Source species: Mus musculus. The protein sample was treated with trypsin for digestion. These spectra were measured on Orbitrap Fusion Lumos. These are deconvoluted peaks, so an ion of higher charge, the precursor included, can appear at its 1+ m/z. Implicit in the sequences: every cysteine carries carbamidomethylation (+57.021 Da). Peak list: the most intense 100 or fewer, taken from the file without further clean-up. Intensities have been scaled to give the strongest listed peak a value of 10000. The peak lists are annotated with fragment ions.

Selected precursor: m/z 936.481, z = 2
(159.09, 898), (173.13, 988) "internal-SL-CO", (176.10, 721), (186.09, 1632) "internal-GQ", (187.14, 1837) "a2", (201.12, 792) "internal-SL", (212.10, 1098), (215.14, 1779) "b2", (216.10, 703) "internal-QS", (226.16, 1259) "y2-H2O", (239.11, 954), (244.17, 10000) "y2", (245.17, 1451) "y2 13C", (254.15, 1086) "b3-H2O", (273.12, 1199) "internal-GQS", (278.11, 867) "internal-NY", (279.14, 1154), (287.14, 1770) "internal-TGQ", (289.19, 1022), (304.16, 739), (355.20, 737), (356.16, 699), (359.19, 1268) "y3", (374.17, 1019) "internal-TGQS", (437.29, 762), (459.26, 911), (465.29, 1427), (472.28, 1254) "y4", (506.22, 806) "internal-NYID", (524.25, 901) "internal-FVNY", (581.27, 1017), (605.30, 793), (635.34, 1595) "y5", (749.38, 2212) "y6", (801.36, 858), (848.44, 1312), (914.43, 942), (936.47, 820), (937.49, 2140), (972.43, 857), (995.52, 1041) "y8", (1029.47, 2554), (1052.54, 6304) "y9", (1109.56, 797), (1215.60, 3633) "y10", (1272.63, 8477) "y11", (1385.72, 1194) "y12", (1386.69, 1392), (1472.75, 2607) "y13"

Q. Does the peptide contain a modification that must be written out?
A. No, there is none to report.

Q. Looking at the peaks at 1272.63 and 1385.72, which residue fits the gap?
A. Difference 113.09, in line with leucine or isoleucine (L/I) (residue mass 113.08).

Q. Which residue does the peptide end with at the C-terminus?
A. K = lysine.

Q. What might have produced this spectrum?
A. ITGQSLGYGFVNYIDPK
Posterior probability: 99%

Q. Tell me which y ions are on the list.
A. y2, y3, y4, y5, y6, y8, y9, y10, y11, y12 and y13.

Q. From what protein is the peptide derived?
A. ELAV-like protein 4 (Elavl4, Q61701), residues 87 to 103; the same sequence is also encoded elsewhere (other genes: 1).

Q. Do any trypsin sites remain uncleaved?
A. No.

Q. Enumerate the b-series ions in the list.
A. b2.